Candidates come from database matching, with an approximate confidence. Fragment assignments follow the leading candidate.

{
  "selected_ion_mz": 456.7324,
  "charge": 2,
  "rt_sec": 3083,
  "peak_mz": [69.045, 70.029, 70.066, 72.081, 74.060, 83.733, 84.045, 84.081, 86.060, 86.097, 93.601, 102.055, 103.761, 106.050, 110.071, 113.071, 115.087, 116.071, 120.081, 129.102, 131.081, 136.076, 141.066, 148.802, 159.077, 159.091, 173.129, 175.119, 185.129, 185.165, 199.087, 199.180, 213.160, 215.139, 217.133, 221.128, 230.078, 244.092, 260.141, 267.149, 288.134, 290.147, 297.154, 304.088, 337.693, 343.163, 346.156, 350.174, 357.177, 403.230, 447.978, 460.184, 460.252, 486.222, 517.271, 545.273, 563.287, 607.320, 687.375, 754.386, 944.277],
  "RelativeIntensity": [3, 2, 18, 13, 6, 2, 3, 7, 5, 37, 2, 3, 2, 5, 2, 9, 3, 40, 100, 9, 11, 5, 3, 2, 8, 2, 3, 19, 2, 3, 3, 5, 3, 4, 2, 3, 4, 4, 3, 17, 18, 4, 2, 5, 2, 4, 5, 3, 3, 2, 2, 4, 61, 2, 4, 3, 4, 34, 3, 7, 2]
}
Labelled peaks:
m/z 175.119: y1
m/z 290.147: y2
m/z 403.230: y3
m/z 460.252: y4
m/z 607.320: y5
m/z 754.386: y6
m/z 159.077: b2
m/z 141.066: b2-18
m/z 288.134: b3-18
m/z 131.081: a2
m/z 74.060: Imm-T
m/z 86.097: Imm-L/I
m/z 120.081: Imm-F
Peptide call: GTFFGIDR
Reliability: secure, 99%
PTMs: none
Precursor error: +0.1 ppm
Explained intensity: 56%
Bonds covered: 6 of 7
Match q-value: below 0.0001

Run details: Sample from Maribacter sp. MAR_2009_72. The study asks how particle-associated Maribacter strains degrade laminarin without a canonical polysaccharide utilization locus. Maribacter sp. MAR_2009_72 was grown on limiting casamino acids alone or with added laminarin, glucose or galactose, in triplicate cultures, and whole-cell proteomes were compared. Recorded for this sample: strain: MAR_2009_72 (DSM 29384); material: cells; medium: HaHa_100V with 0.3 g/L casamino acids; treatment: galactose; dose: 2 g/L; time: harvest at OD600 0.25. Peptides were produced with trypsin as the protease. The peptide ions were fragmented by HCD; the mass spectrometer was Q Exactive HF.